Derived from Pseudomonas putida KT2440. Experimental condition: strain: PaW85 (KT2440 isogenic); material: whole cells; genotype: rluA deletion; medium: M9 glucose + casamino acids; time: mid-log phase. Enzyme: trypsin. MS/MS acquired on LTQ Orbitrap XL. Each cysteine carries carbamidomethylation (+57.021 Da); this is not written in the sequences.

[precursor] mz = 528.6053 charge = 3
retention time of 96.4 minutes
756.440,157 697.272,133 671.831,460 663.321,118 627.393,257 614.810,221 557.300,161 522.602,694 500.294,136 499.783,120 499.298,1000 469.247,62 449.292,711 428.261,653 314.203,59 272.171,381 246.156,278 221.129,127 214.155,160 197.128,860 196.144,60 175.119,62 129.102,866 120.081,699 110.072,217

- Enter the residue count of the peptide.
  14 amino acid residues.

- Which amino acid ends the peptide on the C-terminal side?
  R, arginine.

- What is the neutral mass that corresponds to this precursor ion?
  Take the m/z, subtract 1.00728, multiply what remains by 3, and you get 1582.794 Da.

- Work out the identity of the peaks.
  175.12 [y1]; 197.13 [internal-VP]; 214.16 [a2]; 272.17 [y2]; 314.20 [y6(2+)]; 428.26 [y4]; 499.30 [y5]; 499.78 [y9(2+)]; 522.60 [p-H2O(3+)]; 557.30 [y10(2+)]; 614.81 [y11(2+)]; 627.39 [y6]; 663.32 [y12-NH3(2+)]; 671.83 [y12(2+)]; 697.27 [b6-H2O]; 756.44 [y7]

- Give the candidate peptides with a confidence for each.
  QLNDDELEKAGVPR
Conf.: secure, 99%
Competing matches: none close

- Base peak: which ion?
  m/z 499.298 is y5: the last 5 residues (AGVPR), charge 1+.

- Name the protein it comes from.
  O-acetylhomoserine (Thiol)-lyase (PP_2528, Q88JW9), residues 384 to 397.

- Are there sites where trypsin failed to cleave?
  1 found, after K9.

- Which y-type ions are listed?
  y1, y2, y4, y5, y6, y7, y9, y10, y11 and y12.